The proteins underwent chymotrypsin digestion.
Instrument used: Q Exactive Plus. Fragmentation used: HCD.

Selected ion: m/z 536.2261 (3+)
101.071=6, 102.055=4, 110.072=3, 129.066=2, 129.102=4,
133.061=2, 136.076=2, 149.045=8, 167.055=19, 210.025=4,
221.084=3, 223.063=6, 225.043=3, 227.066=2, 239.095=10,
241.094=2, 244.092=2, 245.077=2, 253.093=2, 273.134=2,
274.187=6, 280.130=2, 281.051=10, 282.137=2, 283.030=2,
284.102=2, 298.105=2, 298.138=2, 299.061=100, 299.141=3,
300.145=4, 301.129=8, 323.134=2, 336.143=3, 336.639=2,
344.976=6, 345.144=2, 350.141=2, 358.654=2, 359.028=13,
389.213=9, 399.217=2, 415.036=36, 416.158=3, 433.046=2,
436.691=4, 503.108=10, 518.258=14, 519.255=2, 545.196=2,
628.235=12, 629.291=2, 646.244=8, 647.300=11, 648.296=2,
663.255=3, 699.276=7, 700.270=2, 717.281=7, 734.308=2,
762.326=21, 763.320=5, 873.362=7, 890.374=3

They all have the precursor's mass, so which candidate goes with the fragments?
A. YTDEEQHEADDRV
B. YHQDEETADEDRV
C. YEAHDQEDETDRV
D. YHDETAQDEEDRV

Candidate D: YHDETAQDEEDRV. Number of matched b and y ions: 2 for A, 4 for B, 2 for C and 11 for D.

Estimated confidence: 99%
Fragment matches: 101.071 [imm. Q], 102.055 [imm. E], 110.072 [imm. H], 136.076 [imm. Y], 273.134 [a2+], 274.187 [y2+], 301.129 [b2+], 350.141 [b6-H2O++], 389.213 [y3+], 416.158 [b3+], 436.691 [y7-H2O++], 518.258 [y4+], 545.196 [b4+], 628.235 [b5-H2O+], 629.291 [y5-H2O+], 646.244 [b5+], 647.300 [y5+], 699.276 [b6-H2O+], 717.281 [b6+], 762.326 [y6+], 873.362 [y7-NH3+], 890.374 [y7+]